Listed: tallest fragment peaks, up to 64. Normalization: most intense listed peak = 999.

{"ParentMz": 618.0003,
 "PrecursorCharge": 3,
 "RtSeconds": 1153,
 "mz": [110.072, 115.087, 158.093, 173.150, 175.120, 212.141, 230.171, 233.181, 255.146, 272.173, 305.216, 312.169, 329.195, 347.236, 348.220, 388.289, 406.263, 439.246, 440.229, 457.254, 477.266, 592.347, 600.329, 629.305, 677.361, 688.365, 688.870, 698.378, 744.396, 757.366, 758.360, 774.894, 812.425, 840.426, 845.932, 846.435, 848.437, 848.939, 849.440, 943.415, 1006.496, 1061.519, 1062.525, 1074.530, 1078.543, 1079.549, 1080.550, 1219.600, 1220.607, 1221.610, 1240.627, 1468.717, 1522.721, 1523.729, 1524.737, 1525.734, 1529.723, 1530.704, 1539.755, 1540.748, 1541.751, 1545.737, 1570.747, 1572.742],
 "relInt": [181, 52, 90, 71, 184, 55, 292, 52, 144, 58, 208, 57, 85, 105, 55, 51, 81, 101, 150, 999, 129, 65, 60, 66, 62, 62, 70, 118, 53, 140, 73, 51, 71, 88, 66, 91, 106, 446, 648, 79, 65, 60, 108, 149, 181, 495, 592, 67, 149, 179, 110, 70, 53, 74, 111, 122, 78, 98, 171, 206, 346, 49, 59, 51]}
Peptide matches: {"(tmtpro)-GDK(tmtpro)GEQGDQGPR": 0.99}
Elemental formula: C64[13C]14H128N20[15N]4O27; Calculated mass: 1850.9732 Da; Bonds covered: 8 of 11; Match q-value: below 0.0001; Precursor neutral mass: 1850.979 Da
Peak assignments:
* 158.09 = y1-17
* 175.12 = y1
* 255.15 = y2-17
* 272.17 = y2
* 305.22 = intact tag
* 312.17 = y3-17
* 329.20 = y3
* 439.25 = y4-18
* 440.23 = y4-17
* 457.25 = y4
* 477.27 = b2
* 629.31 = y6
* 688.37 = y10^2
* 688.87 = y10^2 iso1
* 698.38 = b8^2
* 757.37 = y7
* 943.42 = y9

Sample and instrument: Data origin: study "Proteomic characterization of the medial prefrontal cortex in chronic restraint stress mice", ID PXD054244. Taxon: Mus musculus. The sample: material: medial prefrontal cortex. Digestion protease: trypsin. Mass spectrometer used: Orbitrap Fusion Lumos.